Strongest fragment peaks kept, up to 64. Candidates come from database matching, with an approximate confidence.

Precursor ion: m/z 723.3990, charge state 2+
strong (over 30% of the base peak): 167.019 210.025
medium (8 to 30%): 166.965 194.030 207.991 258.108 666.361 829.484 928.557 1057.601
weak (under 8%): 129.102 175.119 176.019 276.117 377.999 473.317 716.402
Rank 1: SSTLEVIQDAVRK (confident, 99%)
Mods: none; Chemical formula: C61H108N18O22; Theoretical neutral mass: 1444.7886 Da; Intensity explained: 21%; Bonds covered: 6 of 12; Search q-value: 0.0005; Measured neutral mass: 1444.783 Da; Residues the ladder does not order: S1-T3, Q8-D9, A10-K13
Fragment matches:
y1-H2O	129.102
b3-H2O	258.108
b3	276.117
y4	473.317
y6	716.402
y7	829.484
y8	928.557
y9	1057.601

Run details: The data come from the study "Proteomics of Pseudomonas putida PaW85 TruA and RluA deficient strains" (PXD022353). Species of origin: Pseudomonas putida KT2440. Recorded for this sample: strain: PaW85 (KT2440 isogenic); material: whole cells; genotype: wild type; medium: M9 glucose + casamino acids; time: mid-log phase. Digestion enzyme: trypsin. Instrument of acquisition: LTQ Orbitrap XL.